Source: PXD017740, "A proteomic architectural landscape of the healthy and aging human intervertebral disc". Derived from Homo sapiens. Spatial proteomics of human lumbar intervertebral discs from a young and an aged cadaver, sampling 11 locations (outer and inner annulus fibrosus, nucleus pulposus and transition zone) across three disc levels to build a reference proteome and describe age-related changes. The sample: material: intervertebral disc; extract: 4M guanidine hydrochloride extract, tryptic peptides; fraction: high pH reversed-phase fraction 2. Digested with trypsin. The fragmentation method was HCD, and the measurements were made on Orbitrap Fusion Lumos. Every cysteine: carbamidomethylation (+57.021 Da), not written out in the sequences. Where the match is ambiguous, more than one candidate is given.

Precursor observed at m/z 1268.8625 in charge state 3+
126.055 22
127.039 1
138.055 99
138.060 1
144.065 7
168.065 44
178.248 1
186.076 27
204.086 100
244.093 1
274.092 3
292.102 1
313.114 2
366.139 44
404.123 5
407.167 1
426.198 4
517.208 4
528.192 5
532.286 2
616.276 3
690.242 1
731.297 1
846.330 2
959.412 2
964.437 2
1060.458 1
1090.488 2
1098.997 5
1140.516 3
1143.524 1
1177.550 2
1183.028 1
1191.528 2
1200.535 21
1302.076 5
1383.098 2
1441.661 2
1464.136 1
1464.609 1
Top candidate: DQCIVDDITYNVNDTFHK, glycosylated (about 1607 Da of glycan, composition uncertain), taking the precursor as the M+1 isotope peak (confidence 90%)
Peak annotations:
HexNAc oxonium: 204.086
HexNAc fragment oxonium: 138.055
HexHexNAc oxonium: 366.139
HexNAc-2H2O oxonium: 168.065
HexNAc-H2O oxonium: 186.076
Y1^2+: 1200.535
HexNAc fragment oxonium: 144.065
Y0^2+: 1098.997
b3: 404.123
Hex2HexNAc oxonium: 528.192
Y2^2+: 1302.076
b4: 517.208
b5: 616.276
b8: 959.412
y4: 532.286
Y3^2+: 1383.098
b7: 846.330
b9: 1060.458
Y4^2+: 1464.136
b2: 244.093
b6: 731.297